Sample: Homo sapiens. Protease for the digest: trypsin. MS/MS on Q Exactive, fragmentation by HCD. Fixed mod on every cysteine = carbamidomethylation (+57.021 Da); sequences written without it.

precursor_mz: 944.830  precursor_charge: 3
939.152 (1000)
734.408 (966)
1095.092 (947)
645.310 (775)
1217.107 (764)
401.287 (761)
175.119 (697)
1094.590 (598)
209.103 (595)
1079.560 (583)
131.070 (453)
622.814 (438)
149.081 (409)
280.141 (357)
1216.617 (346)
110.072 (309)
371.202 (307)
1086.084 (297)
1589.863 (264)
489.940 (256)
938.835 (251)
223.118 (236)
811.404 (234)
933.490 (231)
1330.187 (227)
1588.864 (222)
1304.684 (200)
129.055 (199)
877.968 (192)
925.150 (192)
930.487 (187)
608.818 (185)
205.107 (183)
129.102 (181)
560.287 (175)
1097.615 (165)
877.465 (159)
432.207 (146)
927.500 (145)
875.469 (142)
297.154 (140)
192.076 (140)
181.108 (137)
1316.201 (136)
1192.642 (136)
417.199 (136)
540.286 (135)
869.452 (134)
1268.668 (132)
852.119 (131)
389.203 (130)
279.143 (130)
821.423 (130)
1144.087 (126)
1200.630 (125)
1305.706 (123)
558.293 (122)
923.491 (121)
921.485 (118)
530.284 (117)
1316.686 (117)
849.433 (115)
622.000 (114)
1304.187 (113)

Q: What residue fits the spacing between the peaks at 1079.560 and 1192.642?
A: The gap equals 113.082 and corresponds to leucine or isoleucine (L/I), which has a residue mass of 113.084.

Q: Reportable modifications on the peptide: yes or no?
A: No, none to report.

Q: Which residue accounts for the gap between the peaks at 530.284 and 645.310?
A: The residue mass of aspartate (D) is 115.027, which matches the gap of 115.026.

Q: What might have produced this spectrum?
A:
1) AHAHLDTGRREPWLLPSQHNDIIR	99%

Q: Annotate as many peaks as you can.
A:
175.119 → y_1 +R
401.287 → y_3 +II
1079.560 → y_9
540.286 → y_9++
1192.642 → y_10 +L
1588.864 → y_13 +PWL
1094.590 → y_18++
875.469 → y_22+++
209.103 → b_2 +AH
280.141 → b_3 +A
417.199 → b_4 +H
530.284 → b_5 +L
645.310 → b_6 +D
558.293 → b_10++
622.814 → b_11++ +E
877.465 → b_15++
1086.084 → y_18-NH3++
1268.668 → y_21-NH3++
1304.187 → y_22-NH3++
181.108 → a_2
389.203 → a_4
938.835 → prec-H2O+++
939.152 → prec-NH3+++
110.072 → imm. H
877.968 → b_15++ M+1
1095.092 → y_18++ M+1
1304.684 → y_22-NH3++ M+1
1589.863 → y_13 M+1